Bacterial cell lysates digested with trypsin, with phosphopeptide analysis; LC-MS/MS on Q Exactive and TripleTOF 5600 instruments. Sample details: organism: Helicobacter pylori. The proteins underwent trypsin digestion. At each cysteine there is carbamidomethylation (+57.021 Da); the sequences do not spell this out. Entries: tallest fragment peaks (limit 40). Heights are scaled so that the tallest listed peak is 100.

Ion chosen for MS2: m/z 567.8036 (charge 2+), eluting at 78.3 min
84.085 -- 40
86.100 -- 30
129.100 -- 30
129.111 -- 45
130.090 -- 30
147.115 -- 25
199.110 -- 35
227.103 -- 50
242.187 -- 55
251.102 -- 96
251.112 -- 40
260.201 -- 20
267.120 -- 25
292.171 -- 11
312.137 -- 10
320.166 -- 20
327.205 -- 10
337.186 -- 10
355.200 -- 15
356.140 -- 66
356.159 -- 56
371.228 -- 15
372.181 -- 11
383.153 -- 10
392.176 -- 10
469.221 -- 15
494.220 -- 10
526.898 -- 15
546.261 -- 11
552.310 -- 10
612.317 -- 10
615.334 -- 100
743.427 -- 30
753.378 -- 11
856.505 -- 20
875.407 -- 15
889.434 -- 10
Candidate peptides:
* DYLKPEELK, probability 99%
PTMs: none | Theoretical neutral mass: 1133.5968 Da | Mass error: -3.7 ppm | Protein match: DNA topoisomerase 1 (topA, Q9ZMV7) | Location: 361-369 | Taxon: Helicobacter pylori | Observed mass: 1133.593 Da
Peaks accounted for: y1 (147.115); y2 (260.201); y5 (615.334); y6 (743.427); y7 (856.505); b3 (392.176); b7 (875.407); y2-H2O (242.187); y3-H2O (371.228); a2 (251.102)